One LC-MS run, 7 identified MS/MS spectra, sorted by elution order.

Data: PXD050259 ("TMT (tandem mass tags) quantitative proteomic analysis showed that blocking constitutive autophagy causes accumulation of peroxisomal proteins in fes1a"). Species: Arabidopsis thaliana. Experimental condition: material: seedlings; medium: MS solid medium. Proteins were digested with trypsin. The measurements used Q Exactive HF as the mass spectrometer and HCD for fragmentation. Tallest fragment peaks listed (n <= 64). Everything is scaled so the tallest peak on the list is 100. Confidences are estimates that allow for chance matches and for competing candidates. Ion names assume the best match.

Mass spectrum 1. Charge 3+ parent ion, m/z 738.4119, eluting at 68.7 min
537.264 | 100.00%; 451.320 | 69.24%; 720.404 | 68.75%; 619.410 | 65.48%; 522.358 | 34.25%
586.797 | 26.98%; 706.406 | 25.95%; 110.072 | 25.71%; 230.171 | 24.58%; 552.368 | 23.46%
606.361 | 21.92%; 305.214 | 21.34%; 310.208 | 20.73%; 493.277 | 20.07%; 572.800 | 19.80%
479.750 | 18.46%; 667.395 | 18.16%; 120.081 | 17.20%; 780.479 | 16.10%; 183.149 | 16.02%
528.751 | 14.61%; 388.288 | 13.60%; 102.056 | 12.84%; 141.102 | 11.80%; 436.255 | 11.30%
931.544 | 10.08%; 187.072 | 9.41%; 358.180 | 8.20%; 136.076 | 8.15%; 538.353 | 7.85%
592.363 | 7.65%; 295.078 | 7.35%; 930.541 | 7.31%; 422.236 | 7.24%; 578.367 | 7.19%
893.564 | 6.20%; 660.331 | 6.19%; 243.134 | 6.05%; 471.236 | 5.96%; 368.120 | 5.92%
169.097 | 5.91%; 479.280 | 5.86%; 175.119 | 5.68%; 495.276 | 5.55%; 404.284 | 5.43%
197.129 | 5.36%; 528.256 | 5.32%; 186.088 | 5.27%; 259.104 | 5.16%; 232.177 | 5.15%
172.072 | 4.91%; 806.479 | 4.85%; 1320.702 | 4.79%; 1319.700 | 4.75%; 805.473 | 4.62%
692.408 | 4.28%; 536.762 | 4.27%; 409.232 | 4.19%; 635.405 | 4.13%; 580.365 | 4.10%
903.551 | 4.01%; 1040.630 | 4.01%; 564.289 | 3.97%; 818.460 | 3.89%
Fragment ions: 451.32 = y1 | 552.37 = y2 | 667.40 = y3 | 780.48 = y4 | 893.56 = y5 | 1040.63 = y6 | 479.28 = b2 | 592.36 = b3 | 706.41 = b4 | 422.24 = b5++ | 479.75 = b6++ | 537.26 = b7++ | 586.80 = b8++ | 660.33 = b9++ | 471.24 = b6-NH3++ | 528.26 = b7-H2O++ | 528.75 = b7-NH3++ | 368.12 = int(HDD) | 110.07 = immonium H | 120.08 = immonium F | 305.21 = cleaved tag
ID: (+304.21)-SSLNHDDVFILDTK(+304.21) selected as M+1
Estimated probability: 0.99
Modified residues: a TMTpro tag on the N-terminus and a TMTpro tag on K14
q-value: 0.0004
Neutral mass: 2212.214 Da (M+1 peak)
Order not shown by the fragments: S1-S2

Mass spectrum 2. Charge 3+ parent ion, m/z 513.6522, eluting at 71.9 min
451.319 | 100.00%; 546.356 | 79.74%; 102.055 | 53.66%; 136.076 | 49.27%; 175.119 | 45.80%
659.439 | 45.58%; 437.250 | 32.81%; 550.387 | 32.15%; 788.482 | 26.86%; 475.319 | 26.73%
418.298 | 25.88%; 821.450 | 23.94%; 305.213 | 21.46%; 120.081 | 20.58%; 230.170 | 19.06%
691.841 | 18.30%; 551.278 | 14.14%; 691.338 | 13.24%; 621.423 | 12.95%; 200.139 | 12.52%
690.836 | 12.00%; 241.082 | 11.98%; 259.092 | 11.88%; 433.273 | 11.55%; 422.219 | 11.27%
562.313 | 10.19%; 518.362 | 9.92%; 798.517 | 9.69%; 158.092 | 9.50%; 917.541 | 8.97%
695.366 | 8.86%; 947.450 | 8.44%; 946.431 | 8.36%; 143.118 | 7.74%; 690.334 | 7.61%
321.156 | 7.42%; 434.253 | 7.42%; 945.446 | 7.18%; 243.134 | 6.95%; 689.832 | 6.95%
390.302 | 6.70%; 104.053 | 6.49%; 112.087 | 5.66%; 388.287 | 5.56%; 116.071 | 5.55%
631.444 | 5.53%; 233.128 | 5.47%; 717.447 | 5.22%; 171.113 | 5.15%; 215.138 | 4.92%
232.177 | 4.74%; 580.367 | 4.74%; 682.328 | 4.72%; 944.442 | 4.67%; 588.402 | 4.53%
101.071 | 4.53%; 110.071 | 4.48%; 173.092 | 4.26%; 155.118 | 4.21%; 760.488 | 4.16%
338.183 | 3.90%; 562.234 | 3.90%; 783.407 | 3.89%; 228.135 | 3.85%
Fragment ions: 451.32 = y1 | 550.39 = y2 | 621.42 = y3 | 418.30 = b1 | 475.32 = b2 | 546.36 = b3 | 659.44 = b4 | 788.48 = b5 | 390.30 = a1 | 518.36 = a3 | 631.44 = a4 | 760.49 = a5 | 102.06 = immonium E | 305.21 = cleaved tag
ID: (+304.21)-IGALEEAVK(+304.21) selected as M+1
Estimated probability: 0.95
Modified residues: a TMTpro tag on the N-terminus and a TMTpro tag on K9
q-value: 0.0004
Neutral mass: 1537.935 Da (M+1 peak)
Order not shown by the fragments: none

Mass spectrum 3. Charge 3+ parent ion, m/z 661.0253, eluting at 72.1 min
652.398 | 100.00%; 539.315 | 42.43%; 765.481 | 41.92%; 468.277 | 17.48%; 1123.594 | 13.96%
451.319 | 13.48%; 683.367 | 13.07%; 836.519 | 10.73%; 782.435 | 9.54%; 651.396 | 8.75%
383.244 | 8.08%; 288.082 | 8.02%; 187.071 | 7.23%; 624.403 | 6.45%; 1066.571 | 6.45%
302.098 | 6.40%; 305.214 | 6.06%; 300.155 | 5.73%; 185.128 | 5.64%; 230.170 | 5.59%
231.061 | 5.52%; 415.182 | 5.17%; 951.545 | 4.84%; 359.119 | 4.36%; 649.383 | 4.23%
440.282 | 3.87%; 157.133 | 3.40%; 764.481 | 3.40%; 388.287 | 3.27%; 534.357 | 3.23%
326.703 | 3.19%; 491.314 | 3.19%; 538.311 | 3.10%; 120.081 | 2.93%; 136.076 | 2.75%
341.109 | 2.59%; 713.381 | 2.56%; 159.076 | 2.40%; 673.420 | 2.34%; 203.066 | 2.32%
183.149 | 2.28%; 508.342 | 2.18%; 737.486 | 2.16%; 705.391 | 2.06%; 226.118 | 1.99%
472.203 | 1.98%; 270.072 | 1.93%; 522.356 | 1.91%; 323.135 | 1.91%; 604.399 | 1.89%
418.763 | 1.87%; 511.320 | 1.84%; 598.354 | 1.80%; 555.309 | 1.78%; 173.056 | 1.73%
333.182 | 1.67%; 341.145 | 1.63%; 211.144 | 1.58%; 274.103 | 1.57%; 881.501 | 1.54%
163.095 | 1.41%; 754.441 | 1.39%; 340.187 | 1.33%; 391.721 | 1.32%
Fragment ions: 451.32 = y1 | 598.35 = y2 | 713.38 = y3 | 468.28 = b1 | 555.31 = b2 | 683.37 = b3 | 782.44 = b4 | 881.50 = b5 | 534.36 = y2-CH4SO | 649.38 = y3-CH4SO | 440.28 = a1 | 754.44 = a4 | 136.08 = immonium Y | 305.21 = cleaved tag
ID: (+304.21)-YSQVVSN(+0.98)ALDM(+15.99)K(+304.21) selected as M+1
Estimated probability: 0.85
Modified residues: a TMTpro tag on the N-terminus, deamidation on N7, oxidation on M11 and a TMTpro tag on K12
Neutral mass: 1980.054 Da (M+1 peak)
Order not shown by the fragments: S6-L9

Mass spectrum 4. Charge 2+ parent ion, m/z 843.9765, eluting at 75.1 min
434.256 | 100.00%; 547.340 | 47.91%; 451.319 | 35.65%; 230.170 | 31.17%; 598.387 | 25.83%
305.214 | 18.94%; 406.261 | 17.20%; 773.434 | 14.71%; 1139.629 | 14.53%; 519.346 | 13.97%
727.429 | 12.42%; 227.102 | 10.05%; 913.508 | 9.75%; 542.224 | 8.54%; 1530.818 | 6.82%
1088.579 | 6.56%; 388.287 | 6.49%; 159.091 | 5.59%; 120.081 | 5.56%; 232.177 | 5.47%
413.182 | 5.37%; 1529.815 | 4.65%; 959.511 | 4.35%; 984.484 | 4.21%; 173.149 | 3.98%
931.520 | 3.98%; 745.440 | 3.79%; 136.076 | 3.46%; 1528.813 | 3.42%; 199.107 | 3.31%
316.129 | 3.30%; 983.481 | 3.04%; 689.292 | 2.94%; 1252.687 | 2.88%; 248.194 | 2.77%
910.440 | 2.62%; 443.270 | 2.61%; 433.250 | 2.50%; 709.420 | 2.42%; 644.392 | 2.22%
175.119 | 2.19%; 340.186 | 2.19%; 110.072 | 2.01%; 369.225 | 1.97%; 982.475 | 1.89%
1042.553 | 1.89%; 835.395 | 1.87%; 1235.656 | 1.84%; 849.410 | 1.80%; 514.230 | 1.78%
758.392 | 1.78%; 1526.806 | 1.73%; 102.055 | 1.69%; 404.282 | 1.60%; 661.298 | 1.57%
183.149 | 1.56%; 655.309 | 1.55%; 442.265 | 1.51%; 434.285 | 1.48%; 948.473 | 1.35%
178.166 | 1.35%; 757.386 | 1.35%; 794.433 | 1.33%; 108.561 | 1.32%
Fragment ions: 451.32 = y1 | 598.39 = y2 | 727.43 = y3 | 913.51 = y4 | 1042.55 = y5 | 1252.69 = y7 | 434.26 = b1 | 547.34 = b2 | 644.39 = b3 | 773.43 = b4 | 959.51 = b5 | 709.42 = y3-H2O | 1235.66 = y7-NH3 | 406.26 = a1 | 519.35 = a2 | 745.44 = a4 | 931.52 = a5 | 199.11 = int(PE-CO) | 227.10 = int(PE) | 316.13 = int(EW) | 340.19 = int(LPE) | 413.18 = int(PEW) | 542.22 = int(PEWE) | 689.29 = int(PEWEF) | 102.06 = immonium E | 120.08 = immonium F | 159.09 = immonium W | 305.21 = cleaved tag
ID: (+304.21)-ELPEWEFK(+304.21) selected as M+1
Estimated probability: 0.99
Modified residues: a TMTpro tag on the N-terminus and a TMTpro tag on K8
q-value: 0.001
Neutral mass: 1685.938 Da (M+1 peak)
Order not shown by the fragments: none

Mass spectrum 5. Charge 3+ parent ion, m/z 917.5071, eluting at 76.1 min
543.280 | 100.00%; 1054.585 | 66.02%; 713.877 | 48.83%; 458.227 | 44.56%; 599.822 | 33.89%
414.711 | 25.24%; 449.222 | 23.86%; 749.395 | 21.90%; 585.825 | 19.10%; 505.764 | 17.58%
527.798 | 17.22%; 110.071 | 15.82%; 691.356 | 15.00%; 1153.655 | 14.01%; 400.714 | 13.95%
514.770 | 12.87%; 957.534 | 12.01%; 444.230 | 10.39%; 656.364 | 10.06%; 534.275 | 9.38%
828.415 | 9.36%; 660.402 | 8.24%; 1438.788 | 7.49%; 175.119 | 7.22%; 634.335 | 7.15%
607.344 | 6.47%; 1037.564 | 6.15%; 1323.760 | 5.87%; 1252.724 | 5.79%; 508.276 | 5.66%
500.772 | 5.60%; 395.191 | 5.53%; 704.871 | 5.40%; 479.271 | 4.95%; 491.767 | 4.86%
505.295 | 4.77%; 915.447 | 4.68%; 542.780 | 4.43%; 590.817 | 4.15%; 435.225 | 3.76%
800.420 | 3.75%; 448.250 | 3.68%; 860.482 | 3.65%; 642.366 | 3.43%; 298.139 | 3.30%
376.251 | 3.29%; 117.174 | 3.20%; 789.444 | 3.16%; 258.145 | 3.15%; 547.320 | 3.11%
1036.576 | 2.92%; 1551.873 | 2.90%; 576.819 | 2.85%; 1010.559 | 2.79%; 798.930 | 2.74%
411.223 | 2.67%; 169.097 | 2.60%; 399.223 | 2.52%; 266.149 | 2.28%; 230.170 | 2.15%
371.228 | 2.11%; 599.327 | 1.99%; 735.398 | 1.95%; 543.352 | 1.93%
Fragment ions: 175.12 = y1 | 448.25 = y4 | 547.32 = y5 | 660.40 = y6 | 789.44 = y7 | 860.48 = y8 | 957.53 = y9 | 479.27 = y9++ | 1054.59 = y10 | 527.80 = y10++ | 1153.66 = y11 | 1252.72 = y12 | 1323.76 = y13 | 1438.79 = y14 | 1551.87 = y15 | 376.25 = b1 | 505.30 = b2 | 634.34 = b3 | 691.36 = b4 | 828.42 = b5 | 414.71 = b5++ | 915.45 = b6 | 458.23 = b6++ | 514.77 = b7++ | 543.28 = b8++ | 599.82 = b9++ | 656.36 = b10++ | 713.88 = b11++ | 749.40 = b12++ | 798.93 = b13++ | 1036.58 = y10-H2O | 1037.56 = y10-NH3 | 449.22 = b6-H2O++ | 505.76 = b7-H2O++ | 534.28 = b8-H2O++ | 590.82 = b9-H2O++ | 704.87 = b11-H2O++ | 800.42 = a5 | 169.10 = int(PA) | 258.15 = int(SLG) | 266.15 = int(PPA) | 298.14 = int(PAE) | 371.23 = int(SLGL) | 395.19 = int(PPAE) | 399.22 = int(GLID) | 411.22 = int(PAEL) | 508.28 = int(PPAEL) | 607.34 = int(PPAELV) | 110.07 = immonium H
ID: (+304.21)-AEEGHSLGLIDAVVPPAELVTTAR selected as M+1
Estimated probability: 0.99
Modified residues: a TMTpro tag on the N-terminus
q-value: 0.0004
Neutral mass: 2749.499 Da (M+1 peak)
Order not shown by the fragments: T21-A23

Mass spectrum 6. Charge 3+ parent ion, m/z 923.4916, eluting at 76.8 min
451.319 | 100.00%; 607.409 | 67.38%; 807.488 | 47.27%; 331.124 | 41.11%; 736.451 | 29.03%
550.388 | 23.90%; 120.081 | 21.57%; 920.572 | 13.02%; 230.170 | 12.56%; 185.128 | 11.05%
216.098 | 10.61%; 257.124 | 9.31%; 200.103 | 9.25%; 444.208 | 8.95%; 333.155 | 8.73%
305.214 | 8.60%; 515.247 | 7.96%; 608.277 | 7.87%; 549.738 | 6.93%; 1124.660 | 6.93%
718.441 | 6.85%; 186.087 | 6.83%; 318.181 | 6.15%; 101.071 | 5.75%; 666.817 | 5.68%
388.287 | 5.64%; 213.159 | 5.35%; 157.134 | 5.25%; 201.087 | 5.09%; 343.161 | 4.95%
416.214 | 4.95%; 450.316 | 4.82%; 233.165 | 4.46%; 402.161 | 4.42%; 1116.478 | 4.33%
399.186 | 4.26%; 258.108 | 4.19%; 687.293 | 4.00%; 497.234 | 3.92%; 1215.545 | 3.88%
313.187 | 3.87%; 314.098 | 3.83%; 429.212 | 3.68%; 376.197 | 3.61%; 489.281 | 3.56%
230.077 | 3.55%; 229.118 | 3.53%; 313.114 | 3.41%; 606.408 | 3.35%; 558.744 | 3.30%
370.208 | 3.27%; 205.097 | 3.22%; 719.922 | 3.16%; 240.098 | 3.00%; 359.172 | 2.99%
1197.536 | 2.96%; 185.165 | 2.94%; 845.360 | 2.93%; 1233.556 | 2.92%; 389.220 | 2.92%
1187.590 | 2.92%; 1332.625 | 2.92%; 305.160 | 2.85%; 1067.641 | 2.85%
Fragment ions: 451.32 = y1 | 550.39 = y2 | 607.41 = y3 | 736.45 = y4 | 807.49 = y5 | 920.57 = y6 | 1067.64 = y7 | 1124.66 = y8 | 216.10 = b2 | 331.12 = b3 | 444.21 = b4 | 515.25 = b5 | 687.29 = b7 | 845.36 = b9 | 1233.56 = b13 | 1332.63 = b14 | 718.44 = y4-H2O | 313.11 = b3-H2O | 314.10 = b3-NH3 | 497.23 = b5-H2O | 1116.48 = b12-H2O | 1215.55 = b13-H2O | 416.21 = a4 | 157.13 = int(LA-CO) | 185.13 = int(LA) | 185.17 = int(VL-CO) | 186.09 = int(QG) | 200.10 = int(AQ) | 201.09 = int(AE) | 205.10 = int(GF) | 213.16 = int(VL) | 229.12 = int(DL) | 230.08 = int(ND) | 240.10 = int(AEG-H2O) | 257.12 = int(AQG) | 258.11 = int(AEG) | 313.19 = int(LAQ) | 318.18 = int(GFI) | 333.16 = int(QGF) | 343.16 = int(NDL) | 370.21 = int(LAQG) | 389.22 = int(GFIA) | 101.07 = immonium Q | 120.08 = immonium F | 305.21 = cleaved tag
ID: TNDLAGDGTTTSVVLAQGFIAEGVK(+304.21)
Estimated probability: 0.99
Modified residues: a TMTpro tag on K25
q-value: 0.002
Neutral mass: 2767.453 Da
Order not shown by the fragments: T1-N2, G6-D7, G8-T9, T10-V13, L15-Q17

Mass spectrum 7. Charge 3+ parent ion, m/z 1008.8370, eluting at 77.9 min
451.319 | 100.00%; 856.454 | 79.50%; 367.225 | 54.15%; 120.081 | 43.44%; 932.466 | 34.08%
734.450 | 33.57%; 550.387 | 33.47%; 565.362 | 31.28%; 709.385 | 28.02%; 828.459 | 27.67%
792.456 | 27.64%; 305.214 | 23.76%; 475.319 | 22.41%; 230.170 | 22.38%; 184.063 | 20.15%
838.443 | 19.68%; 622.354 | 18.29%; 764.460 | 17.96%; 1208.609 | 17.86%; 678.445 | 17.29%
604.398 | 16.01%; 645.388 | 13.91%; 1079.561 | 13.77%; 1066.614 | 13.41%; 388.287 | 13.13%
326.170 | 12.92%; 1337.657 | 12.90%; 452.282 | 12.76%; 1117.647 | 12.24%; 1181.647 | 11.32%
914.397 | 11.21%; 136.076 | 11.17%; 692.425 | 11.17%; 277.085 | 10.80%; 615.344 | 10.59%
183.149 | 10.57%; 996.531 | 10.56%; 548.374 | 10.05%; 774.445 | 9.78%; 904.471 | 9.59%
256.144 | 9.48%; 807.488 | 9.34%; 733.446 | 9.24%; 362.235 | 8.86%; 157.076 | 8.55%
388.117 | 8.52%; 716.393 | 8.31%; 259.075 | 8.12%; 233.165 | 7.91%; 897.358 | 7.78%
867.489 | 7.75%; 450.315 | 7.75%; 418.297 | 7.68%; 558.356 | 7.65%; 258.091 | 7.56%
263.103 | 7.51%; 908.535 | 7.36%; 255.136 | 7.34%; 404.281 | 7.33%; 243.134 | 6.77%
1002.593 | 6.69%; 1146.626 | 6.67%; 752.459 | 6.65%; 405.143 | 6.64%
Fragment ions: 451.32 = y1 | 565.36 = y2 | 678.45 = y3 | 807.49 = y4 | 908.54 = y5 | 452.28 = b1 | 615.34 = b2 | 716.39 = b3 | 932.47 = b5 | 904.47 = a5 | 405.14 = int(M(+15.99)EQ) | 120.08 = immonium F | 136.08 = immonium Y | 305.21 = cleaved tag
ID: (+304.21)-FYTTDFEEM(+15.99)EQLFNTEINK(+304.21) selected as M+1
Estimated probability: 0.95
Modified residues: a TMTpro tag on the N-terminus, oxidation on M9 and a TMTpro tag on K19
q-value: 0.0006
Neutral mass: 3023.489 Da (M+1 peak)
Order not shown by the fragments: T4-D5, F6-N14